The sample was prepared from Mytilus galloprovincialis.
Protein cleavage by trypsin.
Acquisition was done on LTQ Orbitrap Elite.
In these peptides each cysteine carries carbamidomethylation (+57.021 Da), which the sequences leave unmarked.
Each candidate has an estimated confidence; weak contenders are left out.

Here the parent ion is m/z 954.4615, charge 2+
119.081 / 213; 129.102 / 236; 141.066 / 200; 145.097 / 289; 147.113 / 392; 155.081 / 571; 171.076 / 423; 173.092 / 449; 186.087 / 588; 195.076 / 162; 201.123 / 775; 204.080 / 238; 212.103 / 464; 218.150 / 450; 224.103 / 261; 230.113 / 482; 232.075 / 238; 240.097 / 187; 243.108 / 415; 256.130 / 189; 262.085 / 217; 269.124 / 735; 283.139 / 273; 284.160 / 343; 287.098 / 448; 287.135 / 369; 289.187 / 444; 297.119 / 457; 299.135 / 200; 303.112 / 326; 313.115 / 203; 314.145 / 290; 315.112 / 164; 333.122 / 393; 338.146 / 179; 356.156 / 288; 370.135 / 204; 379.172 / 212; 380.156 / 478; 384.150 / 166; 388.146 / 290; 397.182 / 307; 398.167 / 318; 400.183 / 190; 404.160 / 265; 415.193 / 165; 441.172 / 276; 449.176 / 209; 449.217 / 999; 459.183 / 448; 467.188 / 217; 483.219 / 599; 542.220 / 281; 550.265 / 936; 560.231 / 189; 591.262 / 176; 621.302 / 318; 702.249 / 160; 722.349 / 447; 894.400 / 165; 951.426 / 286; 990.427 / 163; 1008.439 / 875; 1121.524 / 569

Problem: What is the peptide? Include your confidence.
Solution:
- ATQGGATSIIGGGDTATCAAK: 0.99

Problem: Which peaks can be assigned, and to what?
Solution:
m/z 129.102: y1-H2O
m/z 145.097: a2
m/z 147.113: y1
m/z 155.081: b2-H2O
m/z 173.092: b2
m/z 186.087: QG internal
m/z 201.123: y2-NH3
m/z 204.080: CA-CO internal
m/z 212.103: TQ-H2O internal
m/z 218.150: y2
m/z 230.113: TQ internal
m/z 232.075: CA internal
m/z 243.108: QGG internal
m/z 262.085: TC internal
m/z 269.124: TQG-H2O internal
m/z 283.139: b3-H2O
m/z 287.098: GGGD internal
m/z 287.135: TQG internal
m/z 289.187: y3
m/z 303.112: CAA internal
m/z 314.145: QGGA internal
m/z 315.112: ATC-H2O internal
m/z 333.122: ATC internal
m/z 397.182: b5-H2O
m/z 398.167: b5-NH3
m/z 404.160: ATCA internal
m/z 415.193: b5
m/z 449.217: y4
m/z 550.265: y5
m/z 621.302: y6
m/z 722.349: y7
m/z 894.400: y9
m/z 951.426: y10
m/z 990.427: y11-H2O
m/z 1008.439: y11
m/z 1121.524: y12